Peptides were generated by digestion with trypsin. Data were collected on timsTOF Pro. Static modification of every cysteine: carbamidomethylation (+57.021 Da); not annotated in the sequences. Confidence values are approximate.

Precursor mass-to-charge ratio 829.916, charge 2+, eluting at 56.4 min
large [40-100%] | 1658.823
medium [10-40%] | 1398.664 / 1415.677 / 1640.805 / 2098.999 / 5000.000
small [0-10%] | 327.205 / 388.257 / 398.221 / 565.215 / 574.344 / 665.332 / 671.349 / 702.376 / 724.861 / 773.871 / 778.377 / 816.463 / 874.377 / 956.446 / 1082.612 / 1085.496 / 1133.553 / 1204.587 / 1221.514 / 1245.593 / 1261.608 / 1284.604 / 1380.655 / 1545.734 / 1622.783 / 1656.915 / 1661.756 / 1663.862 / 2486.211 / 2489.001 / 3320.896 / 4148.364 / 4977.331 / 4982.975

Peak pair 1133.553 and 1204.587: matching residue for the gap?
Here the gap is 71.034, a match for alanine (A) with its residue mass of 71.037.

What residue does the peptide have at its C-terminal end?
Lysine, i.e. K.

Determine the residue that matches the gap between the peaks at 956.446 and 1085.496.
Gap 129.050: glutamate (E), residue mass 129.043.

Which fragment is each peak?
y3 +LQK (388.257), y4 +W (574.344), y6 +IE (816.463), y9 +DSD (1133.553), y10 +A (1204.587), y11 +G (1261.608), y12 +H (1398.664), y13 +F (1545.734), b3 +IFH (398.221), b9 (956.446), b10 +E (1085.496), y12-H2O (1380.655), prec (1658.823)

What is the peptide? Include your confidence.
IFHGADSDIEWLQK [very strong]

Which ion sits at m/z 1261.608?
The identity of the m/z 1261.608 peak is y11: the last 11 residues (GADSDIEWLQK), charge 1+.

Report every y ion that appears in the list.
y3, y4, y6, y9, y10, y11, y12 and y13.